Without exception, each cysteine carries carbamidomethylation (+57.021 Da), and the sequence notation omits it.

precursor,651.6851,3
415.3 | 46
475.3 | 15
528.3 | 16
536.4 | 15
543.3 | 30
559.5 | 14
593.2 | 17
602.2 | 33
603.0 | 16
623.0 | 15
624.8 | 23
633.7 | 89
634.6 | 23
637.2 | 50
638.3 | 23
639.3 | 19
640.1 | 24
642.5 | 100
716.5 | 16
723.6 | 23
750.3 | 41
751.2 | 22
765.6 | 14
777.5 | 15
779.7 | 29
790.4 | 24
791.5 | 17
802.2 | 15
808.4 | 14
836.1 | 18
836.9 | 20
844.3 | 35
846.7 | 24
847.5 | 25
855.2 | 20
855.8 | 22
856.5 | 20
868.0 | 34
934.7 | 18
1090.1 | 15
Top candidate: AFMTADLPNELIELLEK(+6)
Probability: 65%
Fragment assignments:
415.3 → b8-H2O 2+
593.2 → b11-H2O 2+ or y10-H2O 2+
602.2 → b11 2+ or y10 2+
637.2 → y5 or b6
716.5 → y12 2+
723.6 → b13 2+
750.3 → b7 or y6
836.9 → b15 2+
847.5 → b8
868.0 → y15 2+

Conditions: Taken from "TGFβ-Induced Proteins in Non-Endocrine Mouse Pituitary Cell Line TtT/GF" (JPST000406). The sample was prepared from Mus musculus. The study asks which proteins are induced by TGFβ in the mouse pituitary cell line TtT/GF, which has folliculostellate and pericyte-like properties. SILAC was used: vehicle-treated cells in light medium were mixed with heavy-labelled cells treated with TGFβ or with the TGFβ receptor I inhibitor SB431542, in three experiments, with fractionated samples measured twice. Conditions of this sample: strain: TtT/GF; material: cultured cells; silac mix: vehicle (light) and SB431542 TGFβ receptor I inhibitor (heavy); fraction: fraction 2. Digestion was done with trypsin. Note that the instrument was LTQ Orbitrap. Fragment masses are of low resolution, good to about 0.5 m/z.